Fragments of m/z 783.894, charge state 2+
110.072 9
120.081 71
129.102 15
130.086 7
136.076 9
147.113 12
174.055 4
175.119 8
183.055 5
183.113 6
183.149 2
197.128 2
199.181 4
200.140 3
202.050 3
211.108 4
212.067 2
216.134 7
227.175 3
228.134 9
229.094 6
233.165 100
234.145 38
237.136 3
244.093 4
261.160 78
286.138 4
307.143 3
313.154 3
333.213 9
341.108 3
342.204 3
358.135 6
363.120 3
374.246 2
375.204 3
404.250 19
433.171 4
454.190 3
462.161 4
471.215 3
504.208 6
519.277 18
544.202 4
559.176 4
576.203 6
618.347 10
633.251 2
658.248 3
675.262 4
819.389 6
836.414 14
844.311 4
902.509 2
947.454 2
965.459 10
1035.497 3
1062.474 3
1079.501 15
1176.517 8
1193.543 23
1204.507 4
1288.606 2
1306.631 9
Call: LFINNEW(diox)VDAVSK (confidence 90%)
Mods: dioxidation on W7; Calculated mass: 1565.7726 Da; Share of listed intensity explained: 82%; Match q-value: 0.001; Order not shown by the fragments: L1-F2
Ion assignments: 233.165 (a(2)); 261.160 (b(2)); 120.081 (imm. F); 234.145 (y(2)); 1193.543 (y(10)); 404.250 (y(4)); 519.277 (y(5)); 1079.501 (y(9)); 129.102 (y(1)-18); 836.414 (y(7)); 147.113 (y(1)); 965.459 (y(8)); 618.347 (y(6)); 333.213 (y(3)); 1306.631 (y(11)); 228.134 (int(IN)); 1176.517 (y(10)-17); 216.134 (y(2)-18); 130.086 (y(1)-17); 229.094 (int(NN)); 819.389 (y(7)-17); 504.208 (int(W(diox)VDA)); 576.203 (int(NNEW(diox))); 358.135 (int(NNE)); 433.171 (int(W(diox)VD)); 462.161 (int(NEW(diox))); 286.138 (int(VDA)); 244.093 (int(NE)); 200.140 (int(IN-28)); 1062.474 (y(9)-17); 375.204 (int(FIN)); 374.246 (b(3)); 1288.606 (y(11)-18); 947.454 (y(8)-18)

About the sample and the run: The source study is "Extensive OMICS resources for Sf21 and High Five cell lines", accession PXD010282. Species listed for the study: Spodoptera frugiperda and Trichoplusia ni. Sample conditions: strain: Sf21; material: cells; extract: tryptic peptides, high pH reversed-phase prefractionated; method: MaxQuant Andromeda peak list, HCD FTMS. The protease used was trypsin. Fragments with a clear isotope pattern were recalculated as singly charged ions.